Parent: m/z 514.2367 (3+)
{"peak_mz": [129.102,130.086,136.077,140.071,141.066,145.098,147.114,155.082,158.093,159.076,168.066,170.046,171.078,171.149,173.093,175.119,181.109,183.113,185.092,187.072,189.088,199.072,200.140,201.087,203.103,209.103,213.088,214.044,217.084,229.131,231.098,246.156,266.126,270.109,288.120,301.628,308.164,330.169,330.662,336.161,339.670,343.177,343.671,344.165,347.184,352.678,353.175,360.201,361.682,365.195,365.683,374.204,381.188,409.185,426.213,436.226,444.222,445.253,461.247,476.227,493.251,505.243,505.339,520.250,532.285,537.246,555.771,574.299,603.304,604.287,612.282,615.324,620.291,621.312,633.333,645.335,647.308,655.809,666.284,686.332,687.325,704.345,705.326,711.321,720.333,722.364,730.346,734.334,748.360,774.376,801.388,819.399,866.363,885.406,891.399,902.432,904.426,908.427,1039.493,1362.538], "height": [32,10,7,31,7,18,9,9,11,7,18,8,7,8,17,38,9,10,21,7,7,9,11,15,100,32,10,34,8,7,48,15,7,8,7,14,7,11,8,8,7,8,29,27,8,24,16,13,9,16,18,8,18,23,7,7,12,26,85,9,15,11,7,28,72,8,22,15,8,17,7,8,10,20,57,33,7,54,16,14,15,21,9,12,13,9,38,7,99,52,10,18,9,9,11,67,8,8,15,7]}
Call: TEAEAHQEAEAQAR, probability 0.99
Elemental formula: C61H97N21O26
Theoretical neutral mass: 1539.6914 Da
Bond coverage: 12 of 13
Order not shown by the fragments: A11-Q12
Fragment assignments:
y1-NH3	158.093
y1	175.119
a2	203.103
b2-H2O	213.088
y2-NH3	229.131
b2	231.098
y2	246.156
int AEAH	409.185
y4	445.253
y9 2+	520.250
y10 2+	555.771
y5	574.299
y11 2+	620.291
y6	645.335
y12 2+	655.809
y13-H2O 2+	711.321
y13 2+	720.333
y7	774.376
y8-NH3	885.406
y8	902.432
y9	1039.493
Likely interfering peptide: QVHAGQTADTATNAR [z=3] - y3 360.201, b3 365.195, y4 461.247, b5 493.251, y5 532.285, b6 621.312, y6 633.333, b7 722.364, y7 748.360, y8 819.399, b9 908.427

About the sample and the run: The origin of the sample is Mus musculus. Recorded for this sample: material: bone marrow-derived macrophages; genotype: Asc knockout; treatment: LPS plus ATP; dose: LPS 500 ng/mL, ATP 5 mM; extract: anti-ASC immunoprecipitation. enzyme=trypsin. Peptides were fragmented with HCD and the spectra were recorded on Q Exactive HF.